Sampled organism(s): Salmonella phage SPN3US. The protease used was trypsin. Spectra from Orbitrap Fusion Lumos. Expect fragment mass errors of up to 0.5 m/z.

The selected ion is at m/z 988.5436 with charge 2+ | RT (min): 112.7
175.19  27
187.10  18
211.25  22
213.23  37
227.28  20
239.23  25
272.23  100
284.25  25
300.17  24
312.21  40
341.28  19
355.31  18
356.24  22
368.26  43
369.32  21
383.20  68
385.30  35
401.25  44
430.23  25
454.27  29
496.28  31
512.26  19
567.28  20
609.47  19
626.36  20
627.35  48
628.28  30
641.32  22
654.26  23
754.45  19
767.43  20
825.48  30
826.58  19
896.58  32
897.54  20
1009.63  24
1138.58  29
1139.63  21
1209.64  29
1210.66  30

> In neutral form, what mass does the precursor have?
First m/z − 1.00728, then × 2: 1975.073 Da.

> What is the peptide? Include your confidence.
AEPDVAALAELAAQQLLPR
Reliability: 99%

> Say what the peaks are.
| m/z | ion |
|---|---|
| 272.23 | y2 |
| 368.26 | y3-NH3 |
| 385.30 | y3 |
| 896.58 | y8 |
| 825.48 | y7 |
| 1209.64 | y11 |
| 1138.58 | y10 |
| 175.19 | y1 |
| 1009.63 | y9 |
| 654.26 | b7 |
| 1139.63 | y10 isotope |
| 626.36 | y5 |
| 767.43 | b8 |
| 897.54 | y8 isotope |
| 754.45 | y6 |
| 512.26 | b5 |
| 609.47 | y5-NH3 |
| 826.58 | y7 isotope |

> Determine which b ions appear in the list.
b5, b7 and b8.

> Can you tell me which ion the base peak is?
m/z 272.23 = y2; the last 2 residues (PR), charge 1+.